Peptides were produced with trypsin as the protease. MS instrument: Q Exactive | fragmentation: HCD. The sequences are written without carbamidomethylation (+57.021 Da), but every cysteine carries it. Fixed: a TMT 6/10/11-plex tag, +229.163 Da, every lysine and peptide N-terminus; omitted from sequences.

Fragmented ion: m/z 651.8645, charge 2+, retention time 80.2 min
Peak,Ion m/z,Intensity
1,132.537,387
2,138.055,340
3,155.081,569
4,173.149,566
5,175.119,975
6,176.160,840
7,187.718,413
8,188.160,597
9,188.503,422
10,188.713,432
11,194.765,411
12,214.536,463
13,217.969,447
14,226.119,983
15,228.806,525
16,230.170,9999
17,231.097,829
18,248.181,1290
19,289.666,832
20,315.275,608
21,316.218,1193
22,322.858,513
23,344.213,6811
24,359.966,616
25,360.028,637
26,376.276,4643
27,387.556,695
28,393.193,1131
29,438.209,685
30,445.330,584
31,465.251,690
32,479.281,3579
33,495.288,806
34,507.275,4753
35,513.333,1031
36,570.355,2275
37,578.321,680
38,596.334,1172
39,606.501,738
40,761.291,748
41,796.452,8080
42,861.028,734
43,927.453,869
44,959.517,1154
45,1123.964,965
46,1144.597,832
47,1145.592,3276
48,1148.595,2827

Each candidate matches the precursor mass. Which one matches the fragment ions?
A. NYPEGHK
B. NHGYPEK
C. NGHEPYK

NYPEGHK (A). Counting the matched b and y ions gives 8 for A, 4 for B and 4 for C.

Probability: 0.95
Assigned peaks:
  230.170 tag ion
  316.218 a1
  344.213 b1
  376.276 y1
  479.281 a2
  507.275 b2
  513.333 y2
  570.355 y3
  796.452 y5
  927.453 b6
  959.517 y6